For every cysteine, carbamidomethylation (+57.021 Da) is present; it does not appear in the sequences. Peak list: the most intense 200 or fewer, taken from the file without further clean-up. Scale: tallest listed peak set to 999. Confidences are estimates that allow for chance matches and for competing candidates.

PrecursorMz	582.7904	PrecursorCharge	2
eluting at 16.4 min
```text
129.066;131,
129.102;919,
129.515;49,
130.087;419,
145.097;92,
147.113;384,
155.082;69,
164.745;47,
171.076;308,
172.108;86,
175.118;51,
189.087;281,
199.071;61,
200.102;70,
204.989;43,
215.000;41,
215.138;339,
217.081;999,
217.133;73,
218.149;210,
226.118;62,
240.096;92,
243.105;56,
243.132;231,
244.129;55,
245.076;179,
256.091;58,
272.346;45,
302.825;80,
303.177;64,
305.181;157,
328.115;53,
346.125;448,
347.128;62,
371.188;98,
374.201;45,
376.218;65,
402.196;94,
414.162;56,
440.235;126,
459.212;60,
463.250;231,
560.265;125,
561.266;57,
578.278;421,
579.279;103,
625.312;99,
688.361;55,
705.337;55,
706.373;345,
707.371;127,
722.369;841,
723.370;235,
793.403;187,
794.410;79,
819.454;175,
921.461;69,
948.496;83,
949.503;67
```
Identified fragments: 147.113 y(1); 218.149 y(2); 305.181 y(3); 376.218 y(4); 463.250 y(5); 578.278 y(6); 706.373 y(7); 819.454 y(8); 948.496 y(9); 217.081 b(2); 346.125 b(3); 459.212 b(4); 129.102 y(1)-H2O; 130.087 y(1)-NH3; 560.265 y(6)-H2O; 688.361 y(7)-H2O; 199.071 b(2)-H2O; 328.115 b(3)-H2O; 189.087 a(2); 215.138 internal EL-CO; 243.132 internal EL; 244.129 internal KD; 245.076 internal DE; 402.196 internal KDSA; 347.128 b(3) M+1; 561.266 y(6)-H2O M+1; 579.279 y(6) M+1; 707.371 y(7) M+1; 949.503 y(9) M+1
Possible sequences:
1. TDELKDSASAK (confidence 0.99)
PTMs: none
Mass error: -0.6 ppm
Cleavages seen: 9 of 10
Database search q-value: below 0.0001
Protein: Lipoprotein (PMI0250, B4EUI6)
Measured neutral mass: 1163.566 Da

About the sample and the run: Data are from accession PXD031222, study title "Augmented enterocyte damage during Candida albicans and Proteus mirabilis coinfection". Species in the dataset: Candida albicans and Proteus mirabilis HI4320. Recorded for this sample: strain: HI4320; medium: KBM cell culture medium; treatment: none (unconditioned medium); time: 5 h. enzyme=trypsin. Acquired on Q Exactive HF.